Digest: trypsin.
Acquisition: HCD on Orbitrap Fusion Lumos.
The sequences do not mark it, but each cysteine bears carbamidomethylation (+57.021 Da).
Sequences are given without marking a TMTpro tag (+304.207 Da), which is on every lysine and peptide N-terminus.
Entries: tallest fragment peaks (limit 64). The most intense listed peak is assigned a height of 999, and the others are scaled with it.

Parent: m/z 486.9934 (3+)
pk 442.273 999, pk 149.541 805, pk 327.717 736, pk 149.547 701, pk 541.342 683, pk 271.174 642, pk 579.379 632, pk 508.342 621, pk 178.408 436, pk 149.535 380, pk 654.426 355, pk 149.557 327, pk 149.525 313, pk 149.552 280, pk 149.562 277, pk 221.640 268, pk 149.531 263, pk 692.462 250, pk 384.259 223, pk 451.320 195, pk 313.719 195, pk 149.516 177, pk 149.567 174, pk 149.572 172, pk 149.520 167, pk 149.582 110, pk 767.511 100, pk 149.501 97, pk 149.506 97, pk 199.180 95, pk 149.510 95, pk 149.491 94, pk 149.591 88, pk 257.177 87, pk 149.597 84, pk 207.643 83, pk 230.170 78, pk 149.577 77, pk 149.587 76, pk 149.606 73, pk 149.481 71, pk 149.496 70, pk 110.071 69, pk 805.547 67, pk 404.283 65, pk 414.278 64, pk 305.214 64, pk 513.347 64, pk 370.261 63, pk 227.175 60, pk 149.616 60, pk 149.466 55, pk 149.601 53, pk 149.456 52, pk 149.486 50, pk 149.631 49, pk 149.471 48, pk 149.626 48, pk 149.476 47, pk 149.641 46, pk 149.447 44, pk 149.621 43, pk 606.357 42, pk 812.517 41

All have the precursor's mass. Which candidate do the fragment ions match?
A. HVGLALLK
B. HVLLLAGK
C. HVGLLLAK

HVLLLAGK, candidate B. Matched b and y ions stand at 5 for A, 13 for B and 5 for C.

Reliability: 0.99
Fragment assignments: b1 442.273 | b3++ 327.717 | b2 541.342 | b2++ 271.174 | y3 579.379 | y2 508.342 | b3 654.426 | b1++ 221.640 | y4 692.462 | b4++ 384.259 | y1 451.320 | b4 767.511 | int(LL-CO) 199.180 | imm. H 110.071 | y5 805.547 | a1 414.278 | tag ion 305.214 | a2 513.347 | int(LL) 227.175